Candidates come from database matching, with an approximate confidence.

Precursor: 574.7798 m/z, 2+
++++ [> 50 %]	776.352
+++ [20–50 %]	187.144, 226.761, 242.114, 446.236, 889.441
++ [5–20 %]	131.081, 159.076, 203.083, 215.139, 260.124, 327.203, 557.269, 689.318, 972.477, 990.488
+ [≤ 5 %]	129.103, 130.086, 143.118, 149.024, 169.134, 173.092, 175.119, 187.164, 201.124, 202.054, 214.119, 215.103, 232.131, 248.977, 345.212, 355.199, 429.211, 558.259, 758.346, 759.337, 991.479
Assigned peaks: [(175.119, "y1"), (446.236, "y4"), (689.318, "y6"), (776.352, "y7"), (889.441, "y8"), (990.488, "y9"), (159.076, "b2"), (260.124, "b3"), (429.211, "y4-NH3"), (557.269, "y5-H2O"), (758.346, "y7-H2O"), (972.477, "y9-H2O"), (242.114, "b3-H2O"), (355.199, "b4-H2O"), (131.081, "a2"), (232.131, "a3"), (173.092, "internal AT"), (187.144, "internal TI-CO"), (201.124, "internal IS"), (215.139, "internal TI")]
First choice: SATISNEPSSR
Estimated confidence: almost certain
Next best: none close
Modified residues: none
Formula: C45H77N15O20
Calculated mass: 1147.5469 Da
Share of listed intensity explained: 78%
Bond coverage: 6 of 10
Precursor neutral mass: 1147.545 Da
Order not shown by the fragments: S1-A2, N6-E7, P8-S10

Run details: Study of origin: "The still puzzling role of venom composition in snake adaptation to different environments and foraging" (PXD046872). Recorded for this sample: material: venom (pooled per species); extract: in-solution tryptic digest (FASP); setting: wild-caught, Amazon rainforest. Protein digestion was performed with trypsin. Source instrument: Orbitrap Exploris 480.